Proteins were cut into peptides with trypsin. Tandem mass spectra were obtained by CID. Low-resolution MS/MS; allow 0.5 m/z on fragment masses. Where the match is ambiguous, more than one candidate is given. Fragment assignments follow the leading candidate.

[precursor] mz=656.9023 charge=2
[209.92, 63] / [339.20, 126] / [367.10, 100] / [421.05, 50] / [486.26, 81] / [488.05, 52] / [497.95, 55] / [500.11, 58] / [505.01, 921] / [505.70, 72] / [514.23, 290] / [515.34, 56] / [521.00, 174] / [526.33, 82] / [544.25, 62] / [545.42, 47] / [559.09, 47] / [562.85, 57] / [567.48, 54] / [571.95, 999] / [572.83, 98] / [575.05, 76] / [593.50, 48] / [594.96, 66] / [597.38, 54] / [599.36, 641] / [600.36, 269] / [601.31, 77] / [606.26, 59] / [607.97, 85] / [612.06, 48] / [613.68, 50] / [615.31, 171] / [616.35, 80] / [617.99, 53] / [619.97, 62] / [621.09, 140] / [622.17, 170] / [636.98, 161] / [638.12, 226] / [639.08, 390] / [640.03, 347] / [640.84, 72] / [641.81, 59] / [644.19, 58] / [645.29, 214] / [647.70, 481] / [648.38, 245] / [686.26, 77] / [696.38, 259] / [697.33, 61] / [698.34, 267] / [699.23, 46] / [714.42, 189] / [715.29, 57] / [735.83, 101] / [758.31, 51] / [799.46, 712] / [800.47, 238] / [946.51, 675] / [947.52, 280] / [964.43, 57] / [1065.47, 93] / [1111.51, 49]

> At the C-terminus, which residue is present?
Arginine [R].

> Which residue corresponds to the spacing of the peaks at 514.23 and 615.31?
The two peaks differ by 101.08; this matches threonine (T), residue mass 101.05.

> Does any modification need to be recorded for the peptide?
No, none.

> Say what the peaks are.
y5+ 599.36
y6+ +V 698.34
y7+ +T 799.46
y8+ +F 946.51
y10++ +PV 571.95
b4+ 367.10
b5+ +F 514.23
b6+ +T 615.31
b7+ +V 714.42
b6-H2O+ 597.38
b7-H2O+ 696.38
a4+ 339.20
a5+ 486.26
precursor-H2O++ 647.70
b5+ iso1 515.34
b6+ iso1 616.35
b7-H2O+ iso1 697.33
y6+ iso1 699.23
b7+ iso1 715.29
y7+ iso1 800.47
y8+ iso1 947.52

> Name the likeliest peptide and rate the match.
  LGPVFTVPILTR | confident

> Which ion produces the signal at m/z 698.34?
It is y6+ at m/z 698.34: the last 6 residues (VPILTR), charge 1+.

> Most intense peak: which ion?
It is y10++ at m/z 571.95: the last 10 residues (PVFTVPILTR), charge 2+.

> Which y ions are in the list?
y5, y6, y7, y8 and y10.

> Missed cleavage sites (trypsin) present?
No, none.